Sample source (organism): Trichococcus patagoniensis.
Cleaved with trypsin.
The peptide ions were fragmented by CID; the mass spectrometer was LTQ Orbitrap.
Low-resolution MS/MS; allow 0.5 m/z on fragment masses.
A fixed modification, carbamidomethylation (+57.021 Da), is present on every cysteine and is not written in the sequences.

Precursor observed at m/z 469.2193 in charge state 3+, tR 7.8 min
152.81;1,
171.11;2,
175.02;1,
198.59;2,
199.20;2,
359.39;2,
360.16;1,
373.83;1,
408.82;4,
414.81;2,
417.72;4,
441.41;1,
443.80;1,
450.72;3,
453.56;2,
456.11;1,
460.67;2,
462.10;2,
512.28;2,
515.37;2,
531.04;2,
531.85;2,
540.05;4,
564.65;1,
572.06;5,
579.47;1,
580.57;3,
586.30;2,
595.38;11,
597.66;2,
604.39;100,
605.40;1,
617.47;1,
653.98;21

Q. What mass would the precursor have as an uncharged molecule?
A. It is 1404.636 Da, since (m/z − 1.00728) × 3 gives that value.

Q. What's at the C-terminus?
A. The residue is arginine (R).

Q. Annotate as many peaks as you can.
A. 417.72 -> y7++ | 604.39 -> y10++ +EED | 653.98 -> y11++ +V | 572.06 -> b5+ | 408.82 -> y7-H2O++ | 595.38 -> y10-H2O++ | 171.11 -> a2+

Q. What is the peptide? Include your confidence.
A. VVEEDEKDTGER
Match confidence: 99%
Lower-ranked matches: none found

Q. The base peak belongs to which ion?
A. The identity of the m/z 604.39 peak is y10++: the last 10 residues (EEDEKDTGER), charge 2+.

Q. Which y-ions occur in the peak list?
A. y7, y10 and y11.